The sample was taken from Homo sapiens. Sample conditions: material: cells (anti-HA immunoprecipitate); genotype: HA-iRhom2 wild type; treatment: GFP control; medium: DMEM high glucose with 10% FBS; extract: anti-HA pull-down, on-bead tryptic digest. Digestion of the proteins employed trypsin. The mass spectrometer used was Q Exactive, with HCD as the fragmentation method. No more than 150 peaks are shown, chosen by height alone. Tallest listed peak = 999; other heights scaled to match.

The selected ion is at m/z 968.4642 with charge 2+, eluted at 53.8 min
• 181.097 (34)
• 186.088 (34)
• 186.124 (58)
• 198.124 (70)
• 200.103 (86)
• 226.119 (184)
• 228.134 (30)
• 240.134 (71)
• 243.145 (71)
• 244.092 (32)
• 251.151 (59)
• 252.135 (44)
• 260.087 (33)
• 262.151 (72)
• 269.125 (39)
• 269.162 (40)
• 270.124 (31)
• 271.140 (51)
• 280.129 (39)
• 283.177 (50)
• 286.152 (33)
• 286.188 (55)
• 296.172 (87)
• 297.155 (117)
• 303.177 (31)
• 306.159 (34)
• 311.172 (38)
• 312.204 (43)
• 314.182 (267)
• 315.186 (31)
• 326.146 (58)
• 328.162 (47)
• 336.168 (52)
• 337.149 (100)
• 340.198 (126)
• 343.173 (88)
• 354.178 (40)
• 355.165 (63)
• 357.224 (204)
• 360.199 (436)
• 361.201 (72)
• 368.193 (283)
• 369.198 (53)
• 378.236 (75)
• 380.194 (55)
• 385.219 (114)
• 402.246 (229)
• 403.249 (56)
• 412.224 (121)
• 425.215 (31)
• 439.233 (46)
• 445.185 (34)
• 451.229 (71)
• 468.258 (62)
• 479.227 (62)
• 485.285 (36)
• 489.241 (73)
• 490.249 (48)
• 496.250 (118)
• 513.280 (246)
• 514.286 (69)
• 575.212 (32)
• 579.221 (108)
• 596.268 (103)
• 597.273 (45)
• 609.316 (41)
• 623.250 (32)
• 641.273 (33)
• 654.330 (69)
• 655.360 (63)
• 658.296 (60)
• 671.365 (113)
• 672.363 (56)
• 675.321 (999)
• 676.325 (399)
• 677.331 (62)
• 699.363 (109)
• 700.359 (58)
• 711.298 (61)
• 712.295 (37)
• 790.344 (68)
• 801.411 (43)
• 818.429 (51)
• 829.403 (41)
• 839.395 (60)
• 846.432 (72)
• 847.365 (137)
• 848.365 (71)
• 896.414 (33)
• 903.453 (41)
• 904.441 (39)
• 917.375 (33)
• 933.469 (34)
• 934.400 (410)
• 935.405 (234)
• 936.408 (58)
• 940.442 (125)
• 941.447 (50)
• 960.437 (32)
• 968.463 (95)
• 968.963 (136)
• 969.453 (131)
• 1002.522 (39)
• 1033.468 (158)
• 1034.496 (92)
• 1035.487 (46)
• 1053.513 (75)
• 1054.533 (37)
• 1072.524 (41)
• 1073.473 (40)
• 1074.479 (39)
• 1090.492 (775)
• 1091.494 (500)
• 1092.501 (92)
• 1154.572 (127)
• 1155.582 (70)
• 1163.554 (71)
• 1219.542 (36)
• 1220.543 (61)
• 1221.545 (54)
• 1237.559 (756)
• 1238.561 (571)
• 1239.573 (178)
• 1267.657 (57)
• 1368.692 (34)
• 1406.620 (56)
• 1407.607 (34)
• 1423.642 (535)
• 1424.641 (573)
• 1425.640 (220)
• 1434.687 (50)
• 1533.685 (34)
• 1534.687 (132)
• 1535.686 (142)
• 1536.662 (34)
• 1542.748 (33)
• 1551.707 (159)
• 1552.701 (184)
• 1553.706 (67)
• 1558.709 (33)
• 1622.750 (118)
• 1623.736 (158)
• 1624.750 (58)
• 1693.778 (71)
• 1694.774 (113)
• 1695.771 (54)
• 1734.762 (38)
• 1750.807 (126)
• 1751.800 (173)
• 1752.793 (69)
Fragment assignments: 303.177 y2 +QR, 360.199 y3 +G, 489.241 y4 +E, 675.321 y5 +W, 790.344 y6 +D, 847.365 y7 +G, 934.400 y8 +S, 1033.468 y9 +V, 1090.492 y10 +G, 1237.559 y11 +F, 1423.642 y12 +W, 1551.707 y13 +Q, 1622.750 y14 +A, 1693.778 y15 +A, 1750.807 y16 +G, 186.124 b1 +[+57.0215]-K, 243.145 b2 +G, 314.182 b3 +A, 385.219 b4 +A, 513.280 b5 +Q, 699.363 b6 +W, 846.432 b7 +F, 903.453 b8 +G, 1002.522 b9 +V, 286.152 y2-NH3, 343.173 y3-NH3, 658.296 y5-NH3, 917.375 y8-NH3, 1073.473 y10-NH3, 1219.542 y11-H2O, 1220.543 y11-NH3, 1406.620 y12-NH3, 1533.685 y13-H2O, 1534.687 y13-NH3, 226.119 b2-NH3, 296.172 b3-H2O, 297.155 b3-NH3, 368.193 b4-NH3, 496.250 b5-NH3, 829.403 b7-NH3, 1072.524 b10-NH3, 1558.709 b14-H2O, 286.188 a3, 357.224 a4, 485.285 a5, 671.365 a6, 818.429 a7, 968.463 p++, 186.088 int GQ, 200.103 int AQ, 260.087 int SGD, 271.140 int AAQ, 328.162 int GAAQ, 315.186 b3 13C, 361.201 y3 13C, 369.198 b4-NH3 13C, 490.249 y4 13C, 514.286 b5 13C, 672.363 a6 13C, 676.325 y5 13C, 677.331 y5 13C2, 848.365 y7 13C, 935.405 y8 13C, 936.408 y8 13C2, 968.963 p++ 13C, 1074.479 y10-NH3 13C, 1091.494 y10 13C, 1092.501 y10 13C2, 1221.545 y11-NH3 13C, 1238.561 y11 13C, 1239.573 y11 13C2, 1424.641 y12 13C, 1425.640 y12 13C2, 1535.686 y13-NH3 13C, 1552.701 y13 13C, 1553.706 y13 13C2, 1694.774 y15 13C, 1695.771 y15 13C2, 1751.800 y16 13C, 1752.793 y16 13C2
Likeliest peptide: [+57.0215]-KGAAQWFGVSGDWEGQR
Confidence in the match: probable
Next best: K[+57.0215]GAAQWFGVSGDWEGQR [unlikely]
The peaks do not settle the modification site.
Chemical formula: C86H122N26O26
Intensity explained: 75%
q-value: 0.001
Source protein: Inactive rhomboid protein 2 (RHBDF2, Q6PJF5)
Observed mass: 1934.914 Da